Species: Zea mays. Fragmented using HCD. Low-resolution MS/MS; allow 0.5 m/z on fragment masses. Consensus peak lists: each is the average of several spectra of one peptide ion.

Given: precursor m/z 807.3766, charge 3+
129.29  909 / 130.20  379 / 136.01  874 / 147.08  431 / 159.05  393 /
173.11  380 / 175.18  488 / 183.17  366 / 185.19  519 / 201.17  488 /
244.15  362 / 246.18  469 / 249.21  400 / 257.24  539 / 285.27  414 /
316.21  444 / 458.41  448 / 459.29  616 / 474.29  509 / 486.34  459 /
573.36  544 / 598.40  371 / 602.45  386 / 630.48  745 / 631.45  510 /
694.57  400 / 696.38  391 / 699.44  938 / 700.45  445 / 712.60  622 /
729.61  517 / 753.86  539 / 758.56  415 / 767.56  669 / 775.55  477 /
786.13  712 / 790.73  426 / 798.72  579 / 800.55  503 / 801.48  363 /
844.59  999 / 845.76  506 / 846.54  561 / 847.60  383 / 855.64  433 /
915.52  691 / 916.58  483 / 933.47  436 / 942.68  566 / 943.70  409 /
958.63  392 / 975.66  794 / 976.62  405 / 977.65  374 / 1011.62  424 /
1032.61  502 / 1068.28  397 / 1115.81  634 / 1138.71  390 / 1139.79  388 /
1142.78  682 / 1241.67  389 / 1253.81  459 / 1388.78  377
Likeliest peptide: HFDDIAFSVFETDEGHSPNKK
How sure: confident
Modifications: none | Residues whose order the peaks leave open: H1-F2, D3-A6, E11-T12, D13-E14, G15-H16, P18-K20
Fragment matches: {"y1": 147.08, "y4": 486.34, "y5": 573.36, "y7": 767.56, "y9": 1011.62, "y11": 1241.67, "y12": 1388.78, "b2": 285.27, "b6": 699.44, "b7": 846.54, "b8": 933.47, "b9": 1032.61, "a2 or y2-H2O": 257.24, "b6 iso1": 700.45, "b7 iso1": 847.60}